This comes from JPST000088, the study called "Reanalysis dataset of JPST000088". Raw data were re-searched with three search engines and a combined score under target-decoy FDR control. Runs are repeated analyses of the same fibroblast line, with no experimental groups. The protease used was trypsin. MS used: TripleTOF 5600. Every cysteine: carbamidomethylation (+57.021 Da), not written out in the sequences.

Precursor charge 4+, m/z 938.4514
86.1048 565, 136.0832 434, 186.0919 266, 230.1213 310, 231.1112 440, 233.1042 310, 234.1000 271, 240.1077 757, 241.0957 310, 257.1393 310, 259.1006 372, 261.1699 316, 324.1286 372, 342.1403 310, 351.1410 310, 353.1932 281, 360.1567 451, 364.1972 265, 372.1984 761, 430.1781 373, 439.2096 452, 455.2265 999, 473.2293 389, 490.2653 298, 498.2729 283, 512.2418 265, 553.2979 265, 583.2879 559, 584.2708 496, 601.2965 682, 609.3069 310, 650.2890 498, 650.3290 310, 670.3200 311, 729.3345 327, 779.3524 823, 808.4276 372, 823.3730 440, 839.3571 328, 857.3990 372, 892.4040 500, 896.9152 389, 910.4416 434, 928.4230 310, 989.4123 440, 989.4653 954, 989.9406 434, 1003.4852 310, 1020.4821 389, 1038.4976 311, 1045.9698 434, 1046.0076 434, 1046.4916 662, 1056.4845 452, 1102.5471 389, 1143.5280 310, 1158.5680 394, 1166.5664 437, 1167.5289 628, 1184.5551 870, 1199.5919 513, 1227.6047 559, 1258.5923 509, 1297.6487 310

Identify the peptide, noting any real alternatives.
EETLQQQAQQLYSLLGQFNCLTHQLECTQNK - 99%

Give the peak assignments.
  473.23 b4
  490.27 y4
  498.27 int LQQQ
  584.27 b5-NH3
  601.30 b5
  650.29 y5
  729.33 b6
  779.35 y6
  823.37 y13 2+
  857.40 b7
  892.40 y7
  896.92 y14 2+
  910.44 b8-H2O
  928.42 b8
  989.47 y16 2+
  1020.48 y8
  1038.50 b9-H2O
  1046.01 y17 2+
  1056.48 b9
  1102.55 y18 2+
  1166.57 b10-H2O
  1167.53 b10-NH3
  1184.56 b10
  1227.60 y20 2+
  1258.59 y10
  1297.65 b11